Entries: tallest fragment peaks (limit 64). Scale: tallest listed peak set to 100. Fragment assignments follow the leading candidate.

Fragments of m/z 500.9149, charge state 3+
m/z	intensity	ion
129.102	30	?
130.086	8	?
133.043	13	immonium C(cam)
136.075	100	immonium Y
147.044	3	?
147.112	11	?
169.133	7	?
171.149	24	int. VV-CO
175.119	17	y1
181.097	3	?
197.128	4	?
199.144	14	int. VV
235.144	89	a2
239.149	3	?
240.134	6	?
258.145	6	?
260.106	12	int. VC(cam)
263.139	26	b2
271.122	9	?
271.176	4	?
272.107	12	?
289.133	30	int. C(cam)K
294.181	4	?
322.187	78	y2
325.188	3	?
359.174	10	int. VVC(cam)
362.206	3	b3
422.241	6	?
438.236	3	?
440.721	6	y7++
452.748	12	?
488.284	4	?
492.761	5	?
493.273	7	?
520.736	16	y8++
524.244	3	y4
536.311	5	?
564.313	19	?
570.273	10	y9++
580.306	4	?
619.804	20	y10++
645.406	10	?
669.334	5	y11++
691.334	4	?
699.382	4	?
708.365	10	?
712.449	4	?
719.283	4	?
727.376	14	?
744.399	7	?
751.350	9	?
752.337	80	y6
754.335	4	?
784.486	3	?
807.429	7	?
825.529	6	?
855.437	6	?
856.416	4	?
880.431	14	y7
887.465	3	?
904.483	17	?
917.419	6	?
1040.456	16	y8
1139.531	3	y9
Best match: YVVVC(cam)KPMSN(deam)FR (prob. 99%)
PTMs: carbamidomethylation on C5 and deamidation on N10
Monoisotopic mass: 1499.7265 Da
Error: -2.4 ppm
Matched intensity: 66%
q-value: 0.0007
Source protein: Rhodopsin (RHO, P08100)
Location: 136-147
Protein's organism: Homo sapiens
Neutral mass: 1499.723 Da

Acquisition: The sample was sourced from Homo sapiens. Recorded for this sample: material: retinal pigment epithelium, organelle-enriched fraction; clinical group: early AMD (Minnesota Grading System stage 2). Enzyme used for proteolysis: trypsin. Measurements were performed with Orbitrap Fusion Lumos as the instrument.